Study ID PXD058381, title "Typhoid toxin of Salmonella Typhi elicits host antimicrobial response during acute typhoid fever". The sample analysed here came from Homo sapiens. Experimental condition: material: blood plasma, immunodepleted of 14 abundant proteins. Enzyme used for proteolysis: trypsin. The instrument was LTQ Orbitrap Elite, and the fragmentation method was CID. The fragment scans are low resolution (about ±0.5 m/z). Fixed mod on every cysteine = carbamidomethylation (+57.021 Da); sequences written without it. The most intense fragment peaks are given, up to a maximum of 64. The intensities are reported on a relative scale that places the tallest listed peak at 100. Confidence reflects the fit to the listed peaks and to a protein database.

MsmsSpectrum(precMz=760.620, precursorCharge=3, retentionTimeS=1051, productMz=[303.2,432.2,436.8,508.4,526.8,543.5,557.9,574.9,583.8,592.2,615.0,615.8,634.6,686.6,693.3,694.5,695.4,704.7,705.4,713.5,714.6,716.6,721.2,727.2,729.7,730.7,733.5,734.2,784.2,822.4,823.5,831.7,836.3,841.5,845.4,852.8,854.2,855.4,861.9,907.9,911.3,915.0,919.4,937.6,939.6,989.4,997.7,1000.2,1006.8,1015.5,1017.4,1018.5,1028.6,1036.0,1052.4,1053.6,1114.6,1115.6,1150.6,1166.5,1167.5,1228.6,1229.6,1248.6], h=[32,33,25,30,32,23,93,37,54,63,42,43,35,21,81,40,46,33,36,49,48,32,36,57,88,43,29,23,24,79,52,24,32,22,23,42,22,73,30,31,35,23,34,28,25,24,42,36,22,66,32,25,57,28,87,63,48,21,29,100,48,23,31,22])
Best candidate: KCCYDGACVNN[Deamidated]DETCEQR
Estimated confidence: good, 95%
Competing matches: KCCYDGACVN[Deamidated]NDETCEQR, speculative, 5%
Too few site-determining ions to place the modification firmly.
Modified residues: deamidation on N11; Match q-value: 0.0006; From protein: Complement C5 (C5, P01031)
Marked peaks for the first candidate:
- 303.2: y2
- 432.2: y3
- 508.4: b8 2+
- 557.9: b9 2+
- 583.8: y9 2+
- 592.2: y4
- 615.0: b10 2+
- 693.3: y5
- 694.5: y5 M+1
- 713.5: y11 2+
- 727.2: b5
- 729.7: b12 2+
- 784.2: b6
- 822.4: y6
- 823.5: y6 M+1
- 855.4: b7
- 937.6: y7
- 989.4: b16 2+
- 1015.5: b8
- 1052.4: y8
- 1053.6: b17 2+
- 1114.6: b9
- 1115.6: b9 M+1
- 1166.5: y9
- 1167.5: y9 M+1
- 1228.6: b10
- 1248.6: y10-NH3